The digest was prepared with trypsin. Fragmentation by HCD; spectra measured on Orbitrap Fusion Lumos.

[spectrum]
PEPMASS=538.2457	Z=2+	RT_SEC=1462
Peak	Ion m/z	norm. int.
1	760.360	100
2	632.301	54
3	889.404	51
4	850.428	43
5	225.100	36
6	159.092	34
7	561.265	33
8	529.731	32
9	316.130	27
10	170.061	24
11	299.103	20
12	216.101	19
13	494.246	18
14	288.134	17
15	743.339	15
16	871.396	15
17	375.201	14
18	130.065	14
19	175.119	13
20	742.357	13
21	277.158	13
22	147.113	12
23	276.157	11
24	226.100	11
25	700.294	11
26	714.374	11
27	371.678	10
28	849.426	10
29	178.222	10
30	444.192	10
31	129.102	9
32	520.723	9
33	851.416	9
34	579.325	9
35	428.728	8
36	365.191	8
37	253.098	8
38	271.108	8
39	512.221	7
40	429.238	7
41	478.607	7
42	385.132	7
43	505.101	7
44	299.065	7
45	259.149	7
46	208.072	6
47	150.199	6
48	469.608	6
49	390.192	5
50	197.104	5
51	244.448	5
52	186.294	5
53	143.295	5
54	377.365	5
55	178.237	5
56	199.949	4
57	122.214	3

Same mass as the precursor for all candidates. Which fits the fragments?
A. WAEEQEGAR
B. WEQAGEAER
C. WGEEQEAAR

WEQAGEAER, choice B. b and y ions matched: 2 for A, 8 for B and 2 for C.

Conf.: secure
Assignments: 159.09 immonium W | 175.12 y1 | 288.13 a2 | 316.13 b2 | 371.68 y7-H2O^2+ | 375.20 y3 | 444.19 b3 | 529.73 precursor-NH3^2+ | 561.27 y5 | 632.30 y6 | 742.36 y7-H2O | 743.34 y7-NH3 | 760.36 y7 | 871.40 y8-H2O | 889.40 y8